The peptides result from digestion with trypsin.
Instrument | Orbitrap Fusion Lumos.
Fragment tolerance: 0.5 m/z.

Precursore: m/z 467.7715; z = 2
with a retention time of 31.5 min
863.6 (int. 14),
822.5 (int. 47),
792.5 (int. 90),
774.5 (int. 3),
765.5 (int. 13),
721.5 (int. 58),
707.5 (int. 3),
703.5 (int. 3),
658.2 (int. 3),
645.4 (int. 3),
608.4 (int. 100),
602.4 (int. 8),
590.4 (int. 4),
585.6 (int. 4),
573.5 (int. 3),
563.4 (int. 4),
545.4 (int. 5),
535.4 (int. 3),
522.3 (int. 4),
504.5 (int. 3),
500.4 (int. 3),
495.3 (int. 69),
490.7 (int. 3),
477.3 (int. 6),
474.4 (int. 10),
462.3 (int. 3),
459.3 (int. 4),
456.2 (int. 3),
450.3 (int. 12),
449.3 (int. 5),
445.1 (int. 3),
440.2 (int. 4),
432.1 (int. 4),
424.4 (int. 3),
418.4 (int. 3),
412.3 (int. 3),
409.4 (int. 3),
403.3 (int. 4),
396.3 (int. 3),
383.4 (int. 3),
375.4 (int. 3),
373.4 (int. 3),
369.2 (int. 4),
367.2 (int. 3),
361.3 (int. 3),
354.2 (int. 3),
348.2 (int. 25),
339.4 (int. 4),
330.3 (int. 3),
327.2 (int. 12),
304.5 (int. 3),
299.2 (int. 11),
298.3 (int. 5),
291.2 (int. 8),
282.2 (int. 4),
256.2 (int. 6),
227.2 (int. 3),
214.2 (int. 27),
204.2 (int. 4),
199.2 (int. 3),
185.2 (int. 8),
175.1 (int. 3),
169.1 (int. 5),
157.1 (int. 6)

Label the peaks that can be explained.
204.2 y2, 214.2 b3, 291.2 y3, 299.2 a4, 327.2 b4, 330.3 y4-H2O, 348.2 y4, 412.3 a5, 477.3 y5-H2O, 495.3 y5, 590.4 y6-H2O, 608.4 y6, 721.5 y7, 774.5 y8-H2O, 792.5 y8, 863.6 y9

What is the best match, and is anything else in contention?
AAALLFGSGK
ID confidence: firm, 99%

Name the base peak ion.
Identity of m/z 608.4: y6 - the last 6 residues (LFGSGK), charge 1+.

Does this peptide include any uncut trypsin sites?
Count: 0.